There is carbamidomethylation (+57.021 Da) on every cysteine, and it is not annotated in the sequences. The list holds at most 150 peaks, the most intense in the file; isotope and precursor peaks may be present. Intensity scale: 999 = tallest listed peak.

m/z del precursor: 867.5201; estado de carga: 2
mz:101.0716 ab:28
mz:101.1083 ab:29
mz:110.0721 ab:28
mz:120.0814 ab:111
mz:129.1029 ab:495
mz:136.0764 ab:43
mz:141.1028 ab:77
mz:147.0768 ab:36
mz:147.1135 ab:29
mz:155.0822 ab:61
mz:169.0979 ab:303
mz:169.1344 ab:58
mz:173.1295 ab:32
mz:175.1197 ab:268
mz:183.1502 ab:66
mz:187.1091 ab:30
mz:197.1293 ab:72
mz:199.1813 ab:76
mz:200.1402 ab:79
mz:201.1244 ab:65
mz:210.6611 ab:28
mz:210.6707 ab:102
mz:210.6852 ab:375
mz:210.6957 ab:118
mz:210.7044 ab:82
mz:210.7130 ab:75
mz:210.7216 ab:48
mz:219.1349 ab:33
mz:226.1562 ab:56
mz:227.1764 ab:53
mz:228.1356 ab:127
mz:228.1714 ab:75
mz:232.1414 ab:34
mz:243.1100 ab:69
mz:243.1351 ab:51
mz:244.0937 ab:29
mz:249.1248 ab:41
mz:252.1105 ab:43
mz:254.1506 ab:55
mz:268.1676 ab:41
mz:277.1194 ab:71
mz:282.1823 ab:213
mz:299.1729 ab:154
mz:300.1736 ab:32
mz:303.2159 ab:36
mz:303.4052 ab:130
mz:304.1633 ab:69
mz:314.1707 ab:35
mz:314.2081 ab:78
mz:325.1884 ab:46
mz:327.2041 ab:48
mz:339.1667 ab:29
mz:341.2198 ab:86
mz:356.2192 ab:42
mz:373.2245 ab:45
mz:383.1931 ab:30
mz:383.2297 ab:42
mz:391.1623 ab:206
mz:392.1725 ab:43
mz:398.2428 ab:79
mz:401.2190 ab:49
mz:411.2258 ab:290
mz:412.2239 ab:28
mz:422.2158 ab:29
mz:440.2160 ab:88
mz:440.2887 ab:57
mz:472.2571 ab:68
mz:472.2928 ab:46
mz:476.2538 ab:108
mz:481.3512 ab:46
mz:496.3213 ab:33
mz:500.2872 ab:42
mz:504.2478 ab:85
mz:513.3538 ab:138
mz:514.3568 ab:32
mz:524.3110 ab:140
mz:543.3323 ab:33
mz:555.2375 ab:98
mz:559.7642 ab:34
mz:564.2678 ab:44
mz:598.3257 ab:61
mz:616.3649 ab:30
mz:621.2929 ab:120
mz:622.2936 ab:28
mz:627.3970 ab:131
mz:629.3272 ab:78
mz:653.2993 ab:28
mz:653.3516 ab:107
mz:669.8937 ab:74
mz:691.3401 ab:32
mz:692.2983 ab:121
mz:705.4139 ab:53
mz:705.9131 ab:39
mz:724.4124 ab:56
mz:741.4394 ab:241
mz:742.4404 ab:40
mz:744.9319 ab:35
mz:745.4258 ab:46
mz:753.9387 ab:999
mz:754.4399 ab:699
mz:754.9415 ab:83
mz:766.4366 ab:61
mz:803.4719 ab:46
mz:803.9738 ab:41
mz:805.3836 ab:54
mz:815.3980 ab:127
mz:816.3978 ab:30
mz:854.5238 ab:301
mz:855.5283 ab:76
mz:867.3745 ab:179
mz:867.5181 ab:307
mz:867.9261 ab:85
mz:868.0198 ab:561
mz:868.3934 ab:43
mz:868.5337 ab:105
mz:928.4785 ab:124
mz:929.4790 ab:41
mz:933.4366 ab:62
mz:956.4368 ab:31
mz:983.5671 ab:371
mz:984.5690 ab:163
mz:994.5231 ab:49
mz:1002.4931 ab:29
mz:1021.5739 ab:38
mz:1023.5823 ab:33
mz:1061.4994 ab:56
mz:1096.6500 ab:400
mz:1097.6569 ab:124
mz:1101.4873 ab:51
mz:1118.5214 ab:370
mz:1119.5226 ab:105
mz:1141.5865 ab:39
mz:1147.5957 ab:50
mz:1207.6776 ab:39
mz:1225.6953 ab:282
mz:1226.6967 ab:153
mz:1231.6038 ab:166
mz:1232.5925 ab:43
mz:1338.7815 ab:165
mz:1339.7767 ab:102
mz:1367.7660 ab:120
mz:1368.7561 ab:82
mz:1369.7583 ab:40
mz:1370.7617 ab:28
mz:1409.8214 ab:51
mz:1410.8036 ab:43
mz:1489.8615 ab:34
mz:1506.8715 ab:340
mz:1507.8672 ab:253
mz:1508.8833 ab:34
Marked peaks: 175.12 y1 +R, 303.22 y2 +K, 513.35 y4 +PI, 627.40 y5 +N, 741.44 y6 +N, 854.52 y7 +L, 983.57 y8 +E, 1096.65 y9 +L, 1225.70 y10 +E, 1338.78 y11 +L, 669.89 y11++, 1409.82 y12 +A, 705.41 y12++, 1506.87 y13 +P, 753.94 y13++, 803.47 y14++ +V, 228.17 b2 +KV, 496.32 y4-NH3, 724.41 y6-NH3, 1207.68 y10-H2O, 744.93 y13-H2O++, 745.43 y13-NH3++, 101.11 a1, 867.52 prec++, 268.17 internal VPA, 282.18 internal PAL, 314.17 internal ALE, 325.19 internal NPI, 356.22 internal LEL, 411.23 internal PALE, 524.31 internal PALEL, 653.35 internal PALELE, 514.36 y4 iso1, 705.91 y12++ iso1, 742.44 y6 iso1, 754.44 y13++ iso1, 754.94 y13++ iso2, 803.97 y14++ iso1, 855.53 y7 iso1, 868.02 prec++ iso1, 984.57 y8 iso1, 1097.66 y9 iso1, 1226.70 y10 iso1, 1339.78 y11 iso1, 1507.87 y13 iso1, 1508.88 y13 iso2
Rank 1: KVPALELELNNPIKR
Probability correct: 0.99
PTMs: none | Precursor mass error: +3.3 ppm | Matched intensity: 50% | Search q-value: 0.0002 | Neutral mass: 1733.026 Da | Order not fixed by the main ion series: P12-I13
Further peaks fit a co-eluting peptide: FENLIGQQLHYCGR, 2+, precursor 867.93. Ions: 232.14 y2, 277.12 b2, 391.16 b3, 392.17 y3, 504.25 b4, 555.24 y4, 692.30 y5, 805.38 y6, 933.44 y7, 1061.50 y8, 1118.52 y9, 1231.60 y10

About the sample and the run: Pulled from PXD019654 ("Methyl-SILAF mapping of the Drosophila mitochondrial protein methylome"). The sample material stems from Drosophila melanogaster. The enzyme used for digestion was trypsin. The experiment used HCD for fragmentation.